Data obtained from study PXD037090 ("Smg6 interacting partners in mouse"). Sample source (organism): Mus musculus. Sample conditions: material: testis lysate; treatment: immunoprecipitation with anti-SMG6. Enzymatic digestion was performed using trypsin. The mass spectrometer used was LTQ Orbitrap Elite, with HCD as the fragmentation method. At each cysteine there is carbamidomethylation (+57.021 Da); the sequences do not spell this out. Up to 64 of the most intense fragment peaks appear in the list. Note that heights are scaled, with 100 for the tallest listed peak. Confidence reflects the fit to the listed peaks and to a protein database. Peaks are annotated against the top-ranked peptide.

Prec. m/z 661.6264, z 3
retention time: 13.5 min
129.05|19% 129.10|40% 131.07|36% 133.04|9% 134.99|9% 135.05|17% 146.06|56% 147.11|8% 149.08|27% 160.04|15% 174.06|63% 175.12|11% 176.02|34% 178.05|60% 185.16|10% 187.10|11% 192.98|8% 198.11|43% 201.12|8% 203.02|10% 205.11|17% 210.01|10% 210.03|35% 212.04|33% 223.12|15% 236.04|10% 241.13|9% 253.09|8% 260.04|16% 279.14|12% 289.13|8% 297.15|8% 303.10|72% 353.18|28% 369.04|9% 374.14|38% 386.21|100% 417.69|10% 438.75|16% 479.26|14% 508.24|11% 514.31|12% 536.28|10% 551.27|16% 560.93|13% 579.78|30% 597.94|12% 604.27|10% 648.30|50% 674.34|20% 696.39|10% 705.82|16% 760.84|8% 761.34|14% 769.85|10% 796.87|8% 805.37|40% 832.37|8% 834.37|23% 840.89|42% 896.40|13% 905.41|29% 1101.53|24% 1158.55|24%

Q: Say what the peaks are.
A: y(1) +R (175.12), y(4) +PGG (386.21), y(5) +K (514.31), y(6) +C (674.34), y(7) +C (834.37), y(7)++ (417.69), y(10) +PGL (1101.53), y(10)++ (551.27), y(11) +G (1158.55), y(11)++ (579.78), y(12)++ +H (648.30), y(13)++ +D (705.82), y(14)++ +Q (769.85), y(15)++ +A (805.37), y(16)++ +A (840.89), y(16)+++ (560.93), y(17)++ +E (905.41), b(1) +[Acetyl]-M (174.06), b(2) +E (303.10), b(3) +A (374.14), y(14)-H2O++ (760.84), y(14)-NH3++ (761.34), y(16)-NH3++ (832.37), y(17)-H2O++ (896.40), a(1) (146.06), DH internal (253.09), CK internal (289.13), immonium C(cam) (133.04)

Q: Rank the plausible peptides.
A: [Acetyl]-MEAAQDHGPGLCCKPGGR
Confidence: almost certain, 99%